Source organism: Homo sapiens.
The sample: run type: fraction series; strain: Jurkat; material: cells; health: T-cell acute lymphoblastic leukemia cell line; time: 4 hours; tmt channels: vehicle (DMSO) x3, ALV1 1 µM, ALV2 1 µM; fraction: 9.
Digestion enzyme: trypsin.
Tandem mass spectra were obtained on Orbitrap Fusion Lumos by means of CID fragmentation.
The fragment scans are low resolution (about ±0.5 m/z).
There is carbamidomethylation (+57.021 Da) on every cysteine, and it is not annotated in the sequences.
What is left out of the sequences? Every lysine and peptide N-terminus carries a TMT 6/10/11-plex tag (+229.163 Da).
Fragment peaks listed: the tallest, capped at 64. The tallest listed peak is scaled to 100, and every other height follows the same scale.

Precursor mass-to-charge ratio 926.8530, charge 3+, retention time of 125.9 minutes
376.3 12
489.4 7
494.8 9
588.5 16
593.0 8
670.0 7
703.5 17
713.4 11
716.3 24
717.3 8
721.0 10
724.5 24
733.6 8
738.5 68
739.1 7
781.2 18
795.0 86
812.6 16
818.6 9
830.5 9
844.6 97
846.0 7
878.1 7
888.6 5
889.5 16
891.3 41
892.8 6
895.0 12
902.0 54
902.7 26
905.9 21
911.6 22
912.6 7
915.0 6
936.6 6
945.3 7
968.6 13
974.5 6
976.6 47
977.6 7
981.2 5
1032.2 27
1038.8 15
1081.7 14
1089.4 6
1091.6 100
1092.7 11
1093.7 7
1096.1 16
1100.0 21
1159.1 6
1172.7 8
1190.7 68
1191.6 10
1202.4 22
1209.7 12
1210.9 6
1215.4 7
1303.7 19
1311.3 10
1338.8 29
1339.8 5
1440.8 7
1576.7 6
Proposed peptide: QQVQVVGLQEHLVN[Deamidated]SADDVIK (99%)
Modifications: deamidation on N14 | Elemental formula: C116[13C]8H206N30[15N]2O39 | Precursor error: +1.5 ppm | Bond coverage: 17 of 20 | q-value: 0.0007 | Residues whose order the peaks leave open: Q1-Q4
Peak labels:
m/z 1091.6: y8
m/z 844.6: b13²⁺
m/z 795.0: b12²⁺
m/z 1190.7: y9
m/z 738.5: b11²⁺
m/z 902.0: b14²⁺
m/z 976.6: y7
m/z 1338.8: b10
m/z 1202.4: b20²⁺ or y20-H2O²⁺
m/z 911.6: b6
m/z 905.9: y14²⁺
m/z 1303.7: y10
m/z 703.5: y4
m/z 1096.1: b18²⁺
m/z 889.5: y6
m/z 812.6: b5
m/z 588.5: y3
m/z 1038.8: b17²⁺
m/z 1081.7: b8
m/z 968.6: b7
m/z 376.3: y1
m/z 1209.7: b9
m/z 713.4: b4
m/z 1092.7: y8 M+1
m/z 1191.6: y9 M+1
m/z 721.0: y11²⁺
m/z 818.6: y5
m/z 1172.7: y9-H2O
m/z 489.4: y2
m/z 912.6: b6 M+1
m/z 1440.8: y11
m/z 977.6: y7 M+1
m/z 670.0: b10²⁺
m/z 936.6: b15-H2O²⁺
m/z 1210.9: b9 M+1
m/z 1339.8: b10 M+1
m/z 981.2: b16²⁺